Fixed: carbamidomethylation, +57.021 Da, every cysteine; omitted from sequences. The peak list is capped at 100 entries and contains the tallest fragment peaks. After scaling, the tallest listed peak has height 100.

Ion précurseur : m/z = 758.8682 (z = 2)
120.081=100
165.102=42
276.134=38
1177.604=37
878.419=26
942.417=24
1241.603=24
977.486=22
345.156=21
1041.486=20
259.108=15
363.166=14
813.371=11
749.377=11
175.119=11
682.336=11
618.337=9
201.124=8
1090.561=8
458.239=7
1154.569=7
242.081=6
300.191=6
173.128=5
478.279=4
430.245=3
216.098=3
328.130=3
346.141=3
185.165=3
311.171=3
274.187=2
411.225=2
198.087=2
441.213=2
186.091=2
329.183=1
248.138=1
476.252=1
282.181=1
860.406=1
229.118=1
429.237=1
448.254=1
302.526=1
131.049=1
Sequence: FQSLVEMGM(ox)GFVR 95%
PTMs: oxidation on M9; Theoretical neutral mass: 1515.7214 Da; Precursor error: +0.3 ppm; Share of listed intensity explained: 86%; Bond coverage: 9 of 12; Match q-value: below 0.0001; Measured neutral mass: 1515.722 Da; Order taken from the database: F1-Q2, G8-M9, G10-F11
Peak annotations: 175.12 y(1) | 274.19 y(2) | 478.28 y(4) | 682.34 y(6) | 813.37 y(7) | 942.42 y(8) | 1041.49 y(9) | 1154.57 y(10) | 1241.60 y(11) | 276.13 b(2) | 363.17 b(3) | 476.25 b(4) | 618.34 y(6)-CH4SO | 749.38 y(7)-CH4SO | 878.42 y(8)-CH4SO | 977.49 y(9)-CH4SO | 1177.60 y(11)-CH4SO | 259.11 b(2)-NH3 | 345.16 b(3)-H2O | 346.14 b(3)-NH3 | 458.24 b(4)-H2O | 248.14 a(2) | 448.25 a(4) | 173.13 internal SL-CO | 198.09 internal QS-H2O | 201.12 internal SL | 216.10 internal QS | 229.12 internal VE | 282.18 internal SLV-H2O | 300.19 internal SLV | 311.17 internal QSL-H2O | 329.18 internal QSL | 429.24 internal SLVE | 120.08 immonium F

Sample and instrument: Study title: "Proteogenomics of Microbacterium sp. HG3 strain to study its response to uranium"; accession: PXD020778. This sample is of Microbacterium sp. origin. Recorded for this sample: strain: HG3. The peptides result from digestion with trypsin. The experiment used Q Exactive HF as its mass spectrometer.